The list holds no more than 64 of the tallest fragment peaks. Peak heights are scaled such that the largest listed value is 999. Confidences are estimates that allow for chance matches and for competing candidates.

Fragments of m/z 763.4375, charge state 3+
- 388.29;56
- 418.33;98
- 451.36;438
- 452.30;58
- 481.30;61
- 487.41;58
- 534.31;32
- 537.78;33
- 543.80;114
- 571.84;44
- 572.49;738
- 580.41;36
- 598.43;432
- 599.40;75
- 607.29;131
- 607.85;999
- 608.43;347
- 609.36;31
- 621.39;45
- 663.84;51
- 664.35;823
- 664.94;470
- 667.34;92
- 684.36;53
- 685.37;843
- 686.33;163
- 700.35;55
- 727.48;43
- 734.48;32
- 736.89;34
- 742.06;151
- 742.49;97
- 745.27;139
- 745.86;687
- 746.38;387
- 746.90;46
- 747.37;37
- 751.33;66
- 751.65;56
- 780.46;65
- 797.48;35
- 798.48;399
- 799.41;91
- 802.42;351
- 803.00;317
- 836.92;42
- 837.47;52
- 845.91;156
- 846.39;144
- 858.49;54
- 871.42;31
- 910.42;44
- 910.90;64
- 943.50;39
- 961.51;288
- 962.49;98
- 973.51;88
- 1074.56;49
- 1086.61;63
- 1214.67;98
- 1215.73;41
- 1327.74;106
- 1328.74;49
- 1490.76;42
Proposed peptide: (+304.21)-LPETIDLGALYLSM(+15.99)K(+304.21)
Confidence: high, 99%
Modified residues: a TMTpro tag on the N-terminus, oxidation on M14 and a TMTpro tag on K15
Elemental formula: C92[13C]14H176N18[15N]4O30S
Mass error: -3.8 ppm
Share of listed intensity explained: 72%
Bond coverage: 11 of 14
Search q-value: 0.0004
Taxon: Homo sapiens
Precursor neutral mass: 2287.291 Da
Fragment annotation: 607.85 -> b9²⁺; 685.37 -> y3; 664.35 -> b10²⁺; 572.49 -> b8²⁺; 745.86 -> b11²⁺; 451.36 -> y1; 598.43 -> y2; 798.48 -> y4; 802.42 -> b12²⁺; 961.51 -> y5; 686.33 -> y3 13C; 845.91 -> b13²⁺; 543.80 -> b7²⁺; 1327.74 -> b10; 962.49 -> y5 13C; 1214.67 -> b9; 418.33 -> b1; 667.34 -> y3-H2O; 799.41 -> y4 13C; 973.51 -> b6; 599.40 -> y2 13C; 780.46 -> y4-H2O; 1086.61 -> b7; 481.30 -> y5²⁺; 452.30 -> y1 13C; 858.49 -> b5; 1328.74 -> b10 13C; 1074.56 -> y6; 727.48 -> b4-H2O; 1490.76 -> b11; 1215.73 -> b9 13C; 943.50 -> y5-H2O; 580.41 -> y2-H2O; 736.89 -> b11-H2O²⁺; 537.78 -> y6²⁺

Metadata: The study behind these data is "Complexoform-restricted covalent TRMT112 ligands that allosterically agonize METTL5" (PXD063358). Source species: Homo sapiens. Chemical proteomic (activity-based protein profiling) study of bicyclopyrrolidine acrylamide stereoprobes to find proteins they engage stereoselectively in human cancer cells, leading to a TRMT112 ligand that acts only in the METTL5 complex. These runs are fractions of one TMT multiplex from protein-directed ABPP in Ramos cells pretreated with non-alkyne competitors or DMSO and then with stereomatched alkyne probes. Recorded for this sample: strain: Ramos; material: cells; extract: streptavidin enrichment of probe-labelled proteins (protein-directed ABPP); method: TMT multiplex, MS3, Orbitrap; multiplexed conditions: DMSO or competitors FWG-1A, FWG-1B, FWG-2A, FWG-2B (50 µM, 3 h) followed by alkyne probes FWG-3A, FWG-3B, FWG-4A, FWG-4B (10 µM, 1 h); fraction: 10. Cleavage enzyme: trypsin. Which fragmentation method? CID. The fragment scans are low resolution (about ±0.5 m/z).